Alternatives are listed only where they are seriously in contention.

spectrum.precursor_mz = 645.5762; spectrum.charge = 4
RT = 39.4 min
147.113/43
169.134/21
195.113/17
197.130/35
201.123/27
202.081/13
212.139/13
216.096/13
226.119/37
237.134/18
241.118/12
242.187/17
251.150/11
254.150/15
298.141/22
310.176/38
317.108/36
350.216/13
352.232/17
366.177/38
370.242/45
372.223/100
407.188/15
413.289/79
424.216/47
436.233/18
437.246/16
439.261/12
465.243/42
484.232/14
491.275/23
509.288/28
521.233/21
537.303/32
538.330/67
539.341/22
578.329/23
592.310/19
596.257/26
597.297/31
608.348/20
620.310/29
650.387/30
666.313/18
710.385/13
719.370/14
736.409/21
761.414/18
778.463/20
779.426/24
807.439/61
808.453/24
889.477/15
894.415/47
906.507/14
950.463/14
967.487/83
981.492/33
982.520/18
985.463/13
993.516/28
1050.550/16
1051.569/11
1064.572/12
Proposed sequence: KLQC(triox)VDLHVISNDVC(cam)AQVHPQK, 0.85; alternatively other, 0.15
Formula: C108H179N33O36S2; Calculated mass: 2578.2632 Da; Explained intensity: 42%; Bond coverage: 12 of 21; Protein: Prostate-specific antigen (KLK3, P07288); Order not fixed by the main ion series: K1-L2, D6-H8, V9-V14, P20-Q21
Matched peaks: y1 = 147.113 | b2 = 242.187 | int. SND = 317.108 | int. LHV = 350.216 | b3-H2O = 352.232 | int. DLH = 366.177 | b3 = 370.242 | y3 = 372.223 | int. HVIS = 437.246 | int. VDLH = 465.243 | b8-H2O++ = 484.232 | y4-H2O = 491.275 | y4 = 509.288 | b4 = 521.233 | a5 = 592.310 | y5 = 608.348 | b5 = 620.310 | y6-NH3 = 719.370 | y6 = 736.409 | y7 = 807.439 | y8-NH3 = 950.463 | y8 = 967.487 | b8 = 985.463

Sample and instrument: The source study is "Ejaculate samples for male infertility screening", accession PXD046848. Sample species: Homo sapiens. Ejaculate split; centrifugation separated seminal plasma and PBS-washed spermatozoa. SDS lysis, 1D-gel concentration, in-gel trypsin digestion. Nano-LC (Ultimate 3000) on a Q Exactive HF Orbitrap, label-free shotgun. Experimental condition: material: seminal plasma; clinical group: healthy normozoospermic fertile. Enzyme: trypsin. Measurements were performed with Q Exactive HF as the instrument.